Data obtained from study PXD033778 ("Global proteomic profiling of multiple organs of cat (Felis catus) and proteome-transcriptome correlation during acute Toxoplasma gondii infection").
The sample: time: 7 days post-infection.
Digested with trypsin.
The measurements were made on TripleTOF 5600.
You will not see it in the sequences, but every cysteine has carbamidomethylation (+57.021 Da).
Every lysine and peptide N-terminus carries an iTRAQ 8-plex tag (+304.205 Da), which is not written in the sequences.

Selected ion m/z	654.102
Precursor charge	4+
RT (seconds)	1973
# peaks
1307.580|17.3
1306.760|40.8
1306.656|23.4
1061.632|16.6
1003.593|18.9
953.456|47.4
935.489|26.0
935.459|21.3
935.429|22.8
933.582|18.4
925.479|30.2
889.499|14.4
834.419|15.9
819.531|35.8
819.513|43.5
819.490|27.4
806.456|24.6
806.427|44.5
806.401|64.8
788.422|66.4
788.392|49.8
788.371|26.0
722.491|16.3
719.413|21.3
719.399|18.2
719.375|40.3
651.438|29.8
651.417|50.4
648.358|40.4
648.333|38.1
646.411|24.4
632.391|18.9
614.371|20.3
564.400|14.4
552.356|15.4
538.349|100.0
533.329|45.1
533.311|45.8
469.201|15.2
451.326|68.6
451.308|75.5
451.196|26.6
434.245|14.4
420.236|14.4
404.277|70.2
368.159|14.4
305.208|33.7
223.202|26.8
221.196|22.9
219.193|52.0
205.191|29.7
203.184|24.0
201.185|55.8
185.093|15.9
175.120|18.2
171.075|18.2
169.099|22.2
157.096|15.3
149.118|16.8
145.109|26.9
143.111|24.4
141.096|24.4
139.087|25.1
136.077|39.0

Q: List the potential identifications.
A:
* VEDASFPSGGSTIGANPALSK (very high, 99%)

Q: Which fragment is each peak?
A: {"404.28": "b1", "451.33": "y1", "533.33": "b2", "538.35": "y2", "648.36": "b3", "651.44": "y3", "719.40": "b4", "722.49": "y4", "788.42": "b5-H2O", "806.43": "b5", "819.53": "y5", "933.58": "y6", "935.49": "b6-H2O", "1061.63": "y8"}

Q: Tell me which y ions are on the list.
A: y1, y2, y3, y4, y5, y6 and y8.

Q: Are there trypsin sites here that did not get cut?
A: None.

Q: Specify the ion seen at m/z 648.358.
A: The signal at m/z 648.358 is annotated b3: the first 3 residues (VED), charge 1+.

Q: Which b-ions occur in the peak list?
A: b1, b2, b3, b4 and b5.